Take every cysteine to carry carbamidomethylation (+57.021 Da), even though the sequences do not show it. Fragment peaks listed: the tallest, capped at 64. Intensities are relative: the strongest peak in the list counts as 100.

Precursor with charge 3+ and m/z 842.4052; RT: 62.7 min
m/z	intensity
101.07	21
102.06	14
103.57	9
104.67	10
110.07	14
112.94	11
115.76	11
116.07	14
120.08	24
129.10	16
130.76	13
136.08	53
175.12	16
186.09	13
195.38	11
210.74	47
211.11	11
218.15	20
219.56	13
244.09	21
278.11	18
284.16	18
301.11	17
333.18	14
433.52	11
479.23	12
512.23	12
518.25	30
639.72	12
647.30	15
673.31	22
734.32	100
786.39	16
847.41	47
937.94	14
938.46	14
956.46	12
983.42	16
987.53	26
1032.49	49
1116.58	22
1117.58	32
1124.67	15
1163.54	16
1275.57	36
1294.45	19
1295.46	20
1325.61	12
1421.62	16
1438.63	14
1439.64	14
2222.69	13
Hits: {"STQQDLLTSIYNEGQISEANDAK": "99%"}
Intensity explained: 55%
Backbone bonds with an ion: 11 of 22
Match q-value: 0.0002
Source protein: ATP synthase subunit alpha (LOC116299282, A0A6P8ICY6)
Residues: 519-541
Neutral mass: 2524.194 Da
Residues the ladder does not order: S1-L6, T8-I10, N12-E13, G14-Q15, A19-N20, A22-K23
Annotation:
  101.07 immonium Q
  102.06 immonium E
  129.10 y1-H2O
  136.08 immonium Y
  186.09 internal GQ
  218.15 y2
  244.09 internal QD
  278.11 internal YN
  301.11 internal NEG
  333.18 y3
  479.23 y9-H2O 2+
  518.25 y5
  647.30 y6
  673.31 b6
  734.32 y7
  786.39 b7
  847.41 y8
  956.46 b9-H2O
  1032.49 y10
  1275.57 y12
  1421.62 y13-NH3
  1438.63 y13
  1439.64 y13 iso1

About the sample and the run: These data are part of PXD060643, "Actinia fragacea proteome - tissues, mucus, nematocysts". The sample analysed here came from Actinia fragacea. Sample details: extract: SDT buffer protein extract, trypsin digest. Proteins were cut into peptides with trypsin. Note that the instrument was Q Exactive HF.